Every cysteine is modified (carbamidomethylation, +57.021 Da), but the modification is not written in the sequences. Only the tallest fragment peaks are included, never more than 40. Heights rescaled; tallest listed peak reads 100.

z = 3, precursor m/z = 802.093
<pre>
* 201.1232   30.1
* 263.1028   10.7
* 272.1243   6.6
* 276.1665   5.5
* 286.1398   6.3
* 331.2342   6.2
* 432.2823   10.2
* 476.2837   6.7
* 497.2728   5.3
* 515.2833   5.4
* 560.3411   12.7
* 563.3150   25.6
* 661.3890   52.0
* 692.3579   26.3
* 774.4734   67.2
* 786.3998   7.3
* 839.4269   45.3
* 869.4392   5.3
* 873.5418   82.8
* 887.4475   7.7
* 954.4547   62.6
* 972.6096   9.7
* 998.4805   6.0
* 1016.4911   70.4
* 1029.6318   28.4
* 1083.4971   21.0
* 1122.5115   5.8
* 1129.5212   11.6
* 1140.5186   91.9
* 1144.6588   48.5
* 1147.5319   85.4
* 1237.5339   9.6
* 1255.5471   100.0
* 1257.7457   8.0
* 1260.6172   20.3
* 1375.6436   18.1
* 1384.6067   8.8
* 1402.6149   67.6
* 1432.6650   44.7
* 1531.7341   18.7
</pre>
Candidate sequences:
1. KVGGTIDDTEMIDGVVLTQTAIK, probability 99%
Mods: none
Molecular formula: C103H178N26O37S
Theoretical neutral mass: 2403.2567 Da
Matched intensity: 55%
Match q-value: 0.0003
Source protein: T-complex protein 1 subunit delta (CCT4, P39078)
Position in protein: 199-221
Organism: Saccharomyces cerevisiae
Residues whose order the peaks leave open: K1-D8, A21-K23
Ion assignments: y_3 (331.2342), y_4 (432.2823), y_5 (560.3411), y_6 (661.3890), y_7 (774.4734), y_8 (873.5418), y_9 (972.6096), y_10 (1029.6318), y_11 (1144.6588), y_12 (1257.7457), b_8 (786.3998), b_9 (887.4475), b_10 (1016.4911), b_11 (1147.5319), b_12 (1260.6172), b_13 (1375.6436), b_14 (1432.6650), b_15 (1531.7341), b_9-H2O (869.4392), b_10-H2O (998.4805), b_11-H2O (1129.5212), internal DGV (272.1243), internal IDG (286.1398)

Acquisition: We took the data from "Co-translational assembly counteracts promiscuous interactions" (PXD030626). The origin of the sample is Saccharomyces cerevisiae. Strep-Tactin affinity pull-down eluates reduced (TCEP), alkylated (IAA), S-trap tryptic digestion, OASIS desalting; nano-LC C18 (50 cm) 90 min gradient, data-dependent HCD on Orbitrap Fusion Lumos. The sample: material: affinity pull-down eluate. The peptides come from proteins digested with trypsin. MS used: Orbitrap Fusion Lumos. Multiply charged fragments may be listed at their singly charged m/z, since the data were charge-deconvoluted.